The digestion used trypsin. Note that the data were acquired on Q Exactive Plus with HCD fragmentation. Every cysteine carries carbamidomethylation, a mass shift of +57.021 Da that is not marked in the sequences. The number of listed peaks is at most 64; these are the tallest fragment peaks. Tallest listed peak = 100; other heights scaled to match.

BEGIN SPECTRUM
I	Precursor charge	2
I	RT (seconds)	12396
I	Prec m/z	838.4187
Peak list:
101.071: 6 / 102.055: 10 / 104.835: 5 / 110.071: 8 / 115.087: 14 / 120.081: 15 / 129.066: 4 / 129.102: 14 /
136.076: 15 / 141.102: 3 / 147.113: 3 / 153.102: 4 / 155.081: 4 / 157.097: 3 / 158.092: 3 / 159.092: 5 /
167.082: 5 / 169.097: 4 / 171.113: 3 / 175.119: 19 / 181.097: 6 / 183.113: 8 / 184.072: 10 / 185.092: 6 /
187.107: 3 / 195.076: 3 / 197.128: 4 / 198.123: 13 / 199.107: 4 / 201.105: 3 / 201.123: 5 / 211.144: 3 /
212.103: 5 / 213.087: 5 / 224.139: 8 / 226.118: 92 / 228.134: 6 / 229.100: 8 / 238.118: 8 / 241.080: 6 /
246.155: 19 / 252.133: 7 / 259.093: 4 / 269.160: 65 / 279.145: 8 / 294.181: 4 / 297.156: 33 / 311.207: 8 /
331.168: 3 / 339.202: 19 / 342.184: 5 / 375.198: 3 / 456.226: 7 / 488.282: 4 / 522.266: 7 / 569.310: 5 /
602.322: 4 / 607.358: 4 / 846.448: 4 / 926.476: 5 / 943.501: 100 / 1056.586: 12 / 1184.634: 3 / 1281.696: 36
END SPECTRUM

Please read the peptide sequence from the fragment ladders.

Precursor m/z 838.4187 at 2+ works out to 1674.823 Da neutral mass.

y ladder as read from the C-terminus, with water plus a proton (19.018) as the base:
y1 175.119: +156.101 = R
y2 246.155: +71.036 = A
y3 375.198: +129.043 = E
y4 488.282: +113.084 = L/I
y5 602.322: +114.040 = N
y7 846.448: +244.126 = a gap that could be F + P, or L/I + M
y8 943.501: +97.053 = P
y9 1056.586: +113.085 = L/I
y10 1184.634: +128.048 = Q
y11 1281.696: +97.062 = P
Last y -> MH+ (whole peptide): 394.13 = a gap of unknown composition

These singly charged ions give only part of the sequence: [394.13]PQLP[244.126]NLEAR. Any L could be I.

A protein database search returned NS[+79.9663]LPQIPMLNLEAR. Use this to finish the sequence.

- NS[+79.9663]L: calculated 394.125, observed 394.13
- ML: calculated 244.125, observed 244.126
Whole peptide: calculated 1674.816 Da, measured 1674.823.

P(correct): 99%
Explained peaks:
943.501  y8
1281.696  y11
297.156  b3-H3PO4
175.119  y1
246.155  y2
339.202  int LPQ
1056.586  y9
184.072  b2-H3PO4
102.055  Imm-E
456.226  int PMLN
522.266  b5-H3PO4
101.071  Imm-Q
926.476  y8-NH3
342.184  int IPM
569.310  int PMLNL
602.322  y5
846.448  y7
488.282  y4
375.198  y3
158.092  y1-NH3
1184.634  y10